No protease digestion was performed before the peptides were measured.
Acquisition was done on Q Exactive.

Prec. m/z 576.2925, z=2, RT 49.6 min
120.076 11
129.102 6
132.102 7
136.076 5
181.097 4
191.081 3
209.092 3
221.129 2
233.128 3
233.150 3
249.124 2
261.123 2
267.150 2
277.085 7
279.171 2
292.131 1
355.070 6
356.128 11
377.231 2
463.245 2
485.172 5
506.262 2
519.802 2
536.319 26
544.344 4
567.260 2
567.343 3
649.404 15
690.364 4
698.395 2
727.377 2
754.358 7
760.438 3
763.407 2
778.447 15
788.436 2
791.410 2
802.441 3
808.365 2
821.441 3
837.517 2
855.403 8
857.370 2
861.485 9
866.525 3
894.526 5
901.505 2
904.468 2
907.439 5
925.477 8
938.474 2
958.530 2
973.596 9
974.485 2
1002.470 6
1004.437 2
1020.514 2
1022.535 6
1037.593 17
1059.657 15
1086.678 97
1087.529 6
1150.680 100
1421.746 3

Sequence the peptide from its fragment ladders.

In neutral form, the 2+ precursor at m/z 576.2925 has a mass of 1150.570 Da.

y-ion ladder, read starting at the C-terminus, from H2O plus a proton (19.018):
y1 132.102: +113.084 = L/I
y2 279.171: +147.069 = F
y4 536.319: +257.148 = possibly E + K, or R + T (order not shown)
y5 649.404: +113.085 = L/I
y6 778.447: +129.043 = E
y7 925.477: +147.030 = M(+15.99)
y8 1022.535: +97.058 = P
What remains between the final y ion and the whole peptide (MH+)? 129.04 = E

These singly charged ions give only part of the sequence: EPM[+15.9949]EL(257.148 Da)FL. I and L are not distinguished.

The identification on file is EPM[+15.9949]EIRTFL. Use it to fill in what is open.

257.148 = RT (calculated 257.149)
Whole peptide: calculated 1150.569 Da, measured 1150.570.

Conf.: high, 99%
Ions assigned: 536.319 y4, 778.447 y6, 649.404 y5, 356.128 b3-H2O, 861.485 y7-CH4SO, 925.477 y7, 855.403 b7-H2O, 754.358 b6-H2O, 132.102 y1, 1022.535 y8, 1002.470 b8-H2O, 485.172 b4-H2O, 209.092 b2-H2O, 760.438 y6-H2O, 279.171 y2, 463.245 y7++